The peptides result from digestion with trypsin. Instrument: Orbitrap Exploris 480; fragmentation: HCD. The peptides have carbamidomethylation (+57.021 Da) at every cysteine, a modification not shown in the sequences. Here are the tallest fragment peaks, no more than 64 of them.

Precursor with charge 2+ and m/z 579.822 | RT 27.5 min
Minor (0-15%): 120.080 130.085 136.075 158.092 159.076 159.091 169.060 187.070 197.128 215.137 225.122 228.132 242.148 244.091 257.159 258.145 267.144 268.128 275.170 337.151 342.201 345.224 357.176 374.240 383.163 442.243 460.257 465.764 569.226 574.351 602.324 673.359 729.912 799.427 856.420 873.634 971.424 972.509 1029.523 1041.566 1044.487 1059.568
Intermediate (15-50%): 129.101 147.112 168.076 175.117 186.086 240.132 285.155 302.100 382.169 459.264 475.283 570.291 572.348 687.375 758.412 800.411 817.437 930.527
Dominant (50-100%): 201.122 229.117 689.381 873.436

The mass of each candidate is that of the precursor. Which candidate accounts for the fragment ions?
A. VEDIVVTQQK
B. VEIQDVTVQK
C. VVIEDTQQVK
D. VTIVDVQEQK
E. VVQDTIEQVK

Answer: B

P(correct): 0.99
Peak assignments: 147.112 (y1); 275.170 (y2); 374.240 (y3); 475.283 (y4); 574.351 (y5); 689.381 (y6); 817.437 (y7); 930.527 (y8); 465.764 (y8^2+); 1059.568 (y9); 229.117 (b2); 342.201 (b3); 129.101 (y1-H2O); 130.085 (y1-NH3); 257.159 (y2-H2O); 258.145 (y2-NH3); 799.427 (y7-H2O); 800.411 (y7-NH3); 201.122 (a2); 228.132 (int(VQ)); 242.148 (int(IQ)); 244.091 (int(QD)); 357.176 (int(IQD))